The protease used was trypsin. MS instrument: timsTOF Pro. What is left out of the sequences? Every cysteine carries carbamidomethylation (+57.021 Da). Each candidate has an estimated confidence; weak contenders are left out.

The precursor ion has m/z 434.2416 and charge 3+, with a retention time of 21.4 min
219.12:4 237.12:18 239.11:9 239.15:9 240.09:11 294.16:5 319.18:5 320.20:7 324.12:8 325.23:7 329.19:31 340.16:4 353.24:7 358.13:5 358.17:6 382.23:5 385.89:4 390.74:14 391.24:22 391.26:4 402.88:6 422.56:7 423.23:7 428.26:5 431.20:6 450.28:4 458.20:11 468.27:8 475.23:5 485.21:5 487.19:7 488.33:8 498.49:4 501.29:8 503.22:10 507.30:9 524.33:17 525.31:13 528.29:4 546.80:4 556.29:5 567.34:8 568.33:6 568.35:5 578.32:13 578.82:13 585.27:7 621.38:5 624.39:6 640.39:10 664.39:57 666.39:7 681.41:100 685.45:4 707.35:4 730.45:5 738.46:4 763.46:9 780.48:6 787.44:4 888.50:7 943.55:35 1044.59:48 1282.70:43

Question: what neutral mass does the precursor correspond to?
First m/z − 1.00728, then × 3: 1299.703 Da.

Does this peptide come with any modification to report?
No modifications to list.

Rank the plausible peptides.
QQTYVPVRPGR 0.99

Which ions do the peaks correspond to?
239.11 (b2-H2O+), 240.09 (b2-NH3+), 329.19 (y3+), 340.16 (b3-H2O+), 358.17 (b3+), 382.23 (y7-NH3++), 390.74 (y7++), 450.28 (internal PVRP), 468.27 (y4-NH3+), 503.22 (b4-H2O+), 507.30 (internal PVRPG), 567.34 (y5-NH3+), 578.32 (y10-NH3++), 578.82 (y10-NH3++ 13C), 664.39 (y6-NH3+), 681.41 (y6+), 763.46 (y7-NH3+), 780.48 (y7+), 943.55 (y8+), 1044.59 (y9+)

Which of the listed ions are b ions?
b3.

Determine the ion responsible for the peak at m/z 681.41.
Ion: y6+. m/z: 681.41. Corresponds to the last 6 residues (PVRPGR), charge 1+.

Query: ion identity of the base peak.
What appears at m/z 681.41 is y6+, namely the last 6 residues (PVRPGR), charge 1+.